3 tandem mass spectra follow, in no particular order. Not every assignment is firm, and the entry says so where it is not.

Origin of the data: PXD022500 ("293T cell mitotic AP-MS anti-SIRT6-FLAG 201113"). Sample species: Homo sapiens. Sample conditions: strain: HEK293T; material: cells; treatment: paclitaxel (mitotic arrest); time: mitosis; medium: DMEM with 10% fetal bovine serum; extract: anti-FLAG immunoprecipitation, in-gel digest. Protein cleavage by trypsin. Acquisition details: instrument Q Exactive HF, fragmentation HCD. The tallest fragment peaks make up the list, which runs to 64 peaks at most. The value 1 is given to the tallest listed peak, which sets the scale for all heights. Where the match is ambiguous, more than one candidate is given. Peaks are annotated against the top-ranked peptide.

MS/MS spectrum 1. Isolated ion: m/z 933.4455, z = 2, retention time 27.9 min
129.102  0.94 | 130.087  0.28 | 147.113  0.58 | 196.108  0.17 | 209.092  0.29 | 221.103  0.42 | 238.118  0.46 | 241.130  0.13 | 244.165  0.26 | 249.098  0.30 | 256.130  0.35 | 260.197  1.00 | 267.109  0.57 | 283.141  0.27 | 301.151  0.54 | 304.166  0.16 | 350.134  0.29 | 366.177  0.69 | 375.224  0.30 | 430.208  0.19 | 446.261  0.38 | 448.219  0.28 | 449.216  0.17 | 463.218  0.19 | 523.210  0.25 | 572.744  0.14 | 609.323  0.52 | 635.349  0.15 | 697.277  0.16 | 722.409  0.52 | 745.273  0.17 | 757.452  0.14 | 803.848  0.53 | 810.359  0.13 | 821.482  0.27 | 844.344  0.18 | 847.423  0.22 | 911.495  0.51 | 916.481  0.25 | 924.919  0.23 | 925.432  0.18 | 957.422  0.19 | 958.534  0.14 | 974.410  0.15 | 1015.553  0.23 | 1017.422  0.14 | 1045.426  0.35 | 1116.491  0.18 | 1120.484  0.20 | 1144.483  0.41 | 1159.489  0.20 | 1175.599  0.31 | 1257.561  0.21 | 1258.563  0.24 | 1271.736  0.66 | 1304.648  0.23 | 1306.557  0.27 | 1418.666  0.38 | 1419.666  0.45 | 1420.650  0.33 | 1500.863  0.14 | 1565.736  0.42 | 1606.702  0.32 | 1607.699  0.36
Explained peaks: 147.113 = y_1 +K, 260.197 = y_2 +I, 375.224 = y_3 +D, 446.261 = y_4 +A, 609.323 = y_5 +Y, 722.409 = y_6 +L, 821.482 = y_7 +V, 958.534 = y_8 +H, 1015.553 = y_9 +G, 1175.599 = y_10 +C[+57.0215], 1418.666 = y_12 +NE, 1565.736 = y_13 +F, 847.423 = y_14++ +K, 301.151 = b_2 +[+57.0215]-DK, 448.219 = b_3 +F, 1045.426 = b_8, 523.210 = b_8++, 1144.483 = b_9 +V, 572.744 = b_9++, 1257.561 = b_10 +L, 1606.702 = b_13 +YAD, 803.848 = b_13++, 129.102 = y_1-H2O, 130.087 = y_1-NH3, 283.141 = b_2-H2O, 430.208 = b_3-H2O, 1017.422 = a_8, 1116.491 = a_9, 350.134 = int(YAD), 463.218 = int(LYAD), 1258.563 = b_10 13C, 1419.666 = y_12 13C, 1607.699 = b_13 13C
Potential peptides:
* [+57.0215]-DKFNEC[+57.0215]GHVLYADIK, weak, 40%
* D[+57.0215]KFNEC[+57.0215]GHVLYADIK, very weak, 35%
* DK[+57.0215]FNEC[+57.0215]GHVLYADIK, very weak, 10%
Positional isomers that this scan does not fully resolve.

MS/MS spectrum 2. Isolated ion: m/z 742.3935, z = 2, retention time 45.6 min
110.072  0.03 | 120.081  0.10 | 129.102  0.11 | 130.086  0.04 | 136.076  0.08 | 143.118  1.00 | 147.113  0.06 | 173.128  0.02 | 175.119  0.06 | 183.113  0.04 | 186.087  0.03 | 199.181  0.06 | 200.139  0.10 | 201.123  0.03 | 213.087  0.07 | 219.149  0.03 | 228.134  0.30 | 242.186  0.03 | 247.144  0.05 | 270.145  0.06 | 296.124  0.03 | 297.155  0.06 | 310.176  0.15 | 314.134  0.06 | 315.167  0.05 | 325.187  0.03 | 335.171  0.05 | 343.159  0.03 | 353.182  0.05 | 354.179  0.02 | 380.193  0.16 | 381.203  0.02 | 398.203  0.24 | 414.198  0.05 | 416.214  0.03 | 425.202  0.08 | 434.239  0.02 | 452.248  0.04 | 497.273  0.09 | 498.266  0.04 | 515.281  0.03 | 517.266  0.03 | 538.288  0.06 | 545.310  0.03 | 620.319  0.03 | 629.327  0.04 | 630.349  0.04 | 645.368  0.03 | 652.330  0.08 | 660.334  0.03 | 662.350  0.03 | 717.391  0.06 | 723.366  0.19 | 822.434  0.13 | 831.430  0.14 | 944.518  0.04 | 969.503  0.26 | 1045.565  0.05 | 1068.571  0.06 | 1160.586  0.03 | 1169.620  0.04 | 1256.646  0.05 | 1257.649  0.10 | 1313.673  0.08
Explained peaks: 147.113 = y_1 +K, 310.176 = y_2 +Y, 425.202 = y_3 +D, 538.288 = y_4 +L, 652.330 = y_5 +N, 723.366 = y_6 +A, 822.434 = y_7 +V, 969.503 = y_8 +F, 1068.571 = y_9 +V, 1169.620 = y_10 +T, 1256.646 = y_11 +S, 1313.673 = y_12 +G, 228.134 = b_2 +[+57.0215]-LG, 315.167 = b_3 +S, 416.214 = b_4 +T, 515.281 = b_5 +V, 662.350 = b_6 +F, 129.102 = y_1-H2O, 130.086 = y_1-NH3, 353.182 = y_6-H2O++, 620.319 = y_11-NH3++, 297.155 = b_3-H2O, 398.203 = b_4-H2O, 497.273 = b_5-H2O, 143.118 = a_1, 200.139 = a_2, 173.128 = int(TV-CO), 183.113 = int(TV-H2O), 186.087 = int(AN), 201.123 = int(TV), 219.149 = int(VF-CO), 247.144 = int(VF), 343.159 = int(NLD), 414.198 = int(ANLD), 120.081 = immonium F, 136.076 = immonium Y
Potential peptides:
* [+57.0215]-LGSTVFVANLDYK, strong, 85%

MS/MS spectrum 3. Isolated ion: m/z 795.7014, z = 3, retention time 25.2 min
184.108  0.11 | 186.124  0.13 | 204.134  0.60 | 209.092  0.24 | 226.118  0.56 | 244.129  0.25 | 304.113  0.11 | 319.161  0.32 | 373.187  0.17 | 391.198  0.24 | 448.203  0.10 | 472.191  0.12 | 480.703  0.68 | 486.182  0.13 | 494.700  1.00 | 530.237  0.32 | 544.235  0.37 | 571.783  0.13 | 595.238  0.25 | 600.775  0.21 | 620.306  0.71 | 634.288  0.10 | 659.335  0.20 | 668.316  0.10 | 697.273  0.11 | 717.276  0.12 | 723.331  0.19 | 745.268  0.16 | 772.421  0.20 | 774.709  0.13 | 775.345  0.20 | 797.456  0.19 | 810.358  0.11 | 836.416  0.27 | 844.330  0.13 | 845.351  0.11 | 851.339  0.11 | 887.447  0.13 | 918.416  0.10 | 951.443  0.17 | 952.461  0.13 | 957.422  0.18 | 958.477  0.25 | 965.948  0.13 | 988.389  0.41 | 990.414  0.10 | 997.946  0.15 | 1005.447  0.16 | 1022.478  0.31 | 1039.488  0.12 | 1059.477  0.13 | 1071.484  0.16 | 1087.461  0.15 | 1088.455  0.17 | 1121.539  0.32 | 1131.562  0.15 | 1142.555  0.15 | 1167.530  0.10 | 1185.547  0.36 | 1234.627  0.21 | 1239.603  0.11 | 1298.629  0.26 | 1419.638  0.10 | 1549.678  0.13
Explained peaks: 204.134 = y_2 +GK, 319.161 = y_3 +N[+0.9840], 448.203 = y_4 +E, 595.238 = y_5 +M[+15.9949], 723.331 = y_6 +K, 836.416 = y_7 +I, 951.443 = y_8 +D, 1022.478 = y_9 +A, 1185.547 = y_10 +Y, 1298.629 = y_11 +L, 997.946 = y_17++, 1071.484 = y_18++ +F, 244.129 = b_2 +DK, 391.198 = b_3 +F, 634.288 = b_5 +NE, 851.339 = b_7 +C[+57.0215]G, 988.389 = b_8 +H, 494.700 = b_8++, 1087.461 = b_9 +V, 544.235 = b_9++, 600.775 = b_10++ +L, 1549.678 = b_13 +YAD, 775.345 = b_13++, 186.124 = y_2-H2O, 659.335 = y_6-CH4SO, 772.421 = y_7-CH4SO, 887.447 = y_8-CH4SO, 958.477 = y_9-CH4SO, 1005.447 = y_9-NH3, 1167.530 = y_10-H2O, 1234.627 = y_11-CH4SO, 965.948 = y_17-CH4SO++, 1039.488 = y_18-CH4SO++, 226.118 = b_2-H2O, 373.187 = b_3-H2O, 486.182 = b_8-NH3++, 1088.455 = b_9 13C
Potential peptides:
* DKFNEC[+57.0215]GHVLYADIKM[+15.9949]EN[+0.9840]GK, very strong, 99%